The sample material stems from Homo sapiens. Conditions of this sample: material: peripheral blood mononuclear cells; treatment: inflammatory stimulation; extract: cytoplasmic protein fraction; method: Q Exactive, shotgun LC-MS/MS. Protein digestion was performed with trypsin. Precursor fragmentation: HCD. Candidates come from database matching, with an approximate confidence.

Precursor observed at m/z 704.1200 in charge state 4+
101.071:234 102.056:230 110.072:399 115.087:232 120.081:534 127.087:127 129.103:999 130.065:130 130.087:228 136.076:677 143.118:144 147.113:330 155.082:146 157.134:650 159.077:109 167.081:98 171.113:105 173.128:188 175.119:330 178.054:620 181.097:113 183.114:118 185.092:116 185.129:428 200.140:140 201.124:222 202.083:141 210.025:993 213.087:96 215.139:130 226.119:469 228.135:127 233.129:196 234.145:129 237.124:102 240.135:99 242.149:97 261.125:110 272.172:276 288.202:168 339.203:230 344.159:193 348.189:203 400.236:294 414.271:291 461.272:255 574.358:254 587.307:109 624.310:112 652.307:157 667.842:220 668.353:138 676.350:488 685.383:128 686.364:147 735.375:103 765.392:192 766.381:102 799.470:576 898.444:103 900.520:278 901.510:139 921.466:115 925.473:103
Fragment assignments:
101.071 imm Q
102.056 imm E
110.072 imm H
129.103 y1-H2O
130.087 y1-NH3
136.076 imm Y
147.113 y1
157.134 a2
185.129 b2
234.145 y2
339.203 int PQI
348.189 y3
400.236 y7++
461.272 y4
574.358 y5
624.310 a6
652.307 b6
667.842 b13-NH3++
676.350 b13++
685.383 y6-NH3
765.392 b7
799.470 y7
900.520 y8
Candidate: IAESNHIKLSGSNPYTTVTPQIINSK as its M+1 isotope, probability 45% or IAESNHIKLSGSN(deam)PYTTVTPQIINSK, probability 40%
Neutral mass: 2812.451 Da (M+1 peak)